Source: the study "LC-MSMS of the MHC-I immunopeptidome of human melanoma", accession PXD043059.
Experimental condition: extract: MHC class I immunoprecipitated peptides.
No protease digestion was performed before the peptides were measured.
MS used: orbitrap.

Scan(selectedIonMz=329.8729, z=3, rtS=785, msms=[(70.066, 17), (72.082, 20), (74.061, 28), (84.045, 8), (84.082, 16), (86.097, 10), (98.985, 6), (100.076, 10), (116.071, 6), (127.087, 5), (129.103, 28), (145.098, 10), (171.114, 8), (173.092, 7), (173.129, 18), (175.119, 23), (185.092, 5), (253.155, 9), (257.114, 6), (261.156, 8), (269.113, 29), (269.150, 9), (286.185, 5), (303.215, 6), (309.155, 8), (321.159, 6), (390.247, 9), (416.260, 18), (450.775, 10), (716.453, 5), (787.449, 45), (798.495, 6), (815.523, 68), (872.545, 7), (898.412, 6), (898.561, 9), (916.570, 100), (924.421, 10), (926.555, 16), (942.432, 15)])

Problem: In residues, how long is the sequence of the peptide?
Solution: The peptide has 9 residues.

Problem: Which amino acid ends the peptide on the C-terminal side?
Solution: Arginine (R).

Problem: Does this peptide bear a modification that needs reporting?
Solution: None.

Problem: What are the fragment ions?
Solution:
175.119 y1
303.215 y2
390.247 y3
716.453 y6
815.523 y7
916.570 y8
173.092 b2
286.185 y2-17
798.495 y7-17
898.561 y8-18
145.098 a2
171.114 int(AV)
72.082 imm V
74.061 imm T
84.082 imm K-17

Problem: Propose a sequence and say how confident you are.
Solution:
1. ATVRAVSKR [0.98]